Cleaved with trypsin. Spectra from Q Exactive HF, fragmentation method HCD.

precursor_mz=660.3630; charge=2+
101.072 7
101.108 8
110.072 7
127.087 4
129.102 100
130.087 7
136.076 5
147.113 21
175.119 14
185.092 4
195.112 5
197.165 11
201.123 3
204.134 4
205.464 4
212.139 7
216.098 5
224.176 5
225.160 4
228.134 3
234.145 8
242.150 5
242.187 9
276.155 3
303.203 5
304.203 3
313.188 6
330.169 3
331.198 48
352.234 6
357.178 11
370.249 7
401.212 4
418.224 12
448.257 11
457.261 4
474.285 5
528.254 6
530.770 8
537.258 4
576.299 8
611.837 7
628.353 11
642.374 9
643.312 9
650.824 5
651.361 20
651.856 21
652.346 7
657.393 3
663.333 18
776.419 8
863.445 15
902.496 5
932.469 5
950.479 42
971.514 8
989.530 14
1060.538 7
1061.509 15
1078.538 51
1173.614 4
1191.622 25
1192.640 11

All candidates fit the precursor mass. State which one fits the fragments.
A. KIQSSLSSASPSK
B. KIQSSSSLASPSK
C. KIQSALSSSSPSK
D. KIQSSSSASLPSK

Chosen: A (KIQSSLSSASPSK).

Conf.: 99%
Fragment ions: 101.072 Imm-Q; 101.108 a(1)+; 129.102 y(1)-H2O+; 130.087 y(1)-NH3+; 147.113 y(1)+; 185.092 int SP; 201.123 int SL; 216.098 int QS; 224.176 b(2)-H2O+; 225.160 b(2)-NH3+; 234.145 y(2)+; 242.150 int IQ; 242.187 b(2)+; 313.188 y(3)-H2O+; 331.198 y(3)+; 352.234 b(3)-H2O+; 370.249 b(3)+; 530.770 y(11)-H2O++; 576.299 y(6)+; 651.361 precursor-H2O++; 657.393 b(6)+; 663.333 y(7)+; 776.419 y(8)+; 863.445 y(9)+; 902.496 b(9)+; 932.469 y(10)-H2O+; 950.479 y(10)+; 971.514 b(10)-H2O+; 989.530 b(10)+; 1060.538 y(11)-H2O+; 1061.509 y(11)-NH3+; 1078.538 y(11)+; 1173.614 b(12)+; 1191.622 y(12)+